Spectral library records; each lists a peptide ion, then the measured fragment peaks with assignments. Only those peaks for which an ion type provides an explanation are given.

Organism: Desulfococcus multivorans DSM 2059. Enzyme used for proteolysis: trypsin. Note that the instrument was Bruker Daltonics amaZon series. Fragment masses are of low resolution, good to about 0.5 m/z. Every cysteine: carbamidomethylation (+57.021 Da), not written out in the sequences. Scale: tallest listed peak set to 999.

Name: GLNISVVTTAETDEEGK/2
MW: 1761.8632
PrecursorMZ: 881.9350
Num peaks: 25
567.34 70 b(6)-17
577.21 429 y(5)
665.52 89 b(7)-18
666.34 109 b(7)-17
678.27 474 y(6)
683.43 118 b(7)
784.49 201 b(8)
789.38 85 y(7)-18
807.31 470 y(7)
860.29 258 y(8)-18
867.41 393 b(9)-18
872.95 999 prec-18^2
878.45 611 y(8)
938.54 96 b(10)-18
956.51 302 b(10)
979.37 335 y(9)
1067.62 88 b(11)-18
1080.44 421 y(10)
1085.54 144 b(11)
1179.58 318 y(11)
1186.60 135 b(12)
1187.77 64 b(12)+i
1301.61 85 b(13)
1559.72 63 b(15)
1560.70 65 b(15)+i
Confidence: 0.99

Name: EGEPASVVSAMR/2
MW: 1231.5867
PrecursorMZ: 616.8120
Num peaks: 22
169.15 77 b(2)-18
175.03 67 y(1)
297.95 105 b(3)-18
306.09 79 y(2)
315.98 339 b(3)
377.24 102 y(3)
395.21 124 b(4)-18
459.24 999 y(9)^2
464.22 742 y(4)
523.82 173 y(10)^2
563.24 672 y(5)
571.21 126 b(6)
645.24 89 y(6)-17
652.34 150 b(7)-18
662.36 118 y(6)
670.21 127 b(7)
749.47 231 y(7)
751.42 503 b(8)-18
769.23 170 b(8)
856.41 90 b(9)
917.47 848 y(9)
1040.52 82 b(11)-18
Confidence: 0.99

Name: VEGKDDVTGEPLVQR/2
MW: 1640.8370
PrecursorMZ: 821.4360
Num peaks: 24
303.15 118 y(2)
402.25 77 y(3)
414.33 65 b(4)
529.33 80 b(5)
530.45 32 b(5)+i
612.47 999 y(5)
644.34 129 b(6)
707.52 862 y(13)^2
741.55 85 y(6)
743.46 177 b(7)
744.34 100 b(7)+i
798.66 139 y(7)
799.61 72 y(7)+i
844.40 53 b(8)
899.46 283 y(8)
900.55 135 y(8)+i
998.58 177 y(9)
999.55 117 y(9)+i
1030.48 784 b(10)
1113.66 117 y(10)
1114.58 71 y(10)+i
1228.74 52 y(11)
1240.82 41 b(12)
1467.85 53 b(14)
Confidence: 0.99

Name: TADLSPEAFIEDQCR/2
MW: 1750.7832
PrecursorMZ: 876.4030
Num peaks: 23
288.01 75 b(3)
335.11 93 y(2)
401.17 63 b(4)
463.21 68 y(3)
470.28 103 b(5)-18
488.26 143 b(5)
578.25 379 y(4)
707.28 386 y(5)
785.39 207 b(8)
820.32 279 y(6)
867.77 725 prec-18^2
914.40 110 b(9)-18
932.49 336 b(9)
967.49 500 y(7)
1027.58 283 b(10)-18
1038.39 77 y(8)
1045.48 259 b(10)
1046.60 136 b(10)+i
1156.57 80 b(11)-18
1174.60 297 b(11)
1264.57 999 y(10)
1289.50 214 b(12)
1351.62 334 y(11)
Confidence: 0.99

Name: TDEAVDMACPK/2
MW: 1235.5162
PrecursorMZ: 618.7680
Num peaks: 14
386.21 65 y(3)-18
404.14 999 y(3)
417.13 127 b(4)
475.27 111 y(4)
498.27 118 b(5)-18
501.80 68 y(9)-18^2
516.21 838 b(5)
609.77 360 prec-18^2
631.40 70 b(6)
721.32 978 y(6)
820.43 178 y(7)
821.47 77 y(7)+i
833.32 694 b(8)
993.32 74 b(9)
Confidence: 0.99